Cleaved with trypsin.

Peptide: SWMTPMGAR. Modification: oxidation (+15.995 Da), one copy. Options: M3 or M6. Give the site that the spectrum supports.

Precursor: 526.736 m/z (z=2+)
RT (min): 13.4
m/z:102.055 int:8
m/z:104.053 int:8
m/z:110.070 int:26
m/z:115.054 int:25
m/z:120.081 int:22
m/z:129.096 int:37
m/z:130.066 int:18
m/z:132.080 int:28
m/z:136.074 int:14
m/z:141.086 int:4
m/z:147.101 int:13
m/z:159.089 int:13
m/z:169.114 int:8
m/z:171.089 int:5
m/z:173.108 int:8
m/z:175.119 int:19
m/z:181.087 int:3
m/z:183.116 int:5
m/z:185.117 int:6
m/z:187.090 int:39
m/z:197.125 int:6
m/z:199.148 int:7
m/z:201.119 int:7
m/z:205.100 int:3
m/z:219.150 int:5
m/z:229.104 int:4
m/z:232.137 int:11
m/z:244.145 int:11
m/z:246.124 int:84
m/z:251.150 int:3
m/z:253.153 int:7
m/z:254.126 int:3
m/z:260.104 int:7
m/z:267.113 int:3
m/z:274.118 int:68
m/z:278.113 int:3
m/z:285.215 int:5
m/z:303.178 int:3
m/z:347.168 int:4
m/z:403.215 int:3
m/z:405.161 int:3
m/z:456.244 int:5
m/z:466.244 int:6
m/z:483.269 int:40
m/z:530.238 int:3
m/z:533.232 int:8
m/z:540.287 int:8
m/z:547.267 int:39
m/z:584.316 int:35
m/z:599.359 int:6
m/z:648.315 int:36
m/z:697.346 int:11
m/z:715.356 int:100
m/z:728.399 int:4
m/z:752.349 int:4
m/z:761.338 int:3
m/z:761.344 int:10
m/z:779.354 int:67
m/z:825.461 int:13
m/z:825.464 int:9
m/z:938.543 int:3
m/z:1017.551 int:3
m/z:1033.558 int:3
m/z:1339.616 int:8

b3 at 405.161, y5 at 547.267 and y6 at 648.315 can be matched with the modification on M6, but not with it on M3. The modification resides on M6; written in full, SWMTPM(+15.99)GAR.

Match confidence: very high, 99%
Fragment matches: imm(M) (104.053), imm(W) (159.089), y1 (175.119), a2 (246.124), b2 (274.118), y3 (303.178), b3 (405.161), y5-CH4SO (483.269), y5-NH3 (530.238), y5 (547.267), y6-CH4SO (584.316), y6 (648.315), y7-CH4SO (715.356), y7-H2O (761.344), y7 (779.354)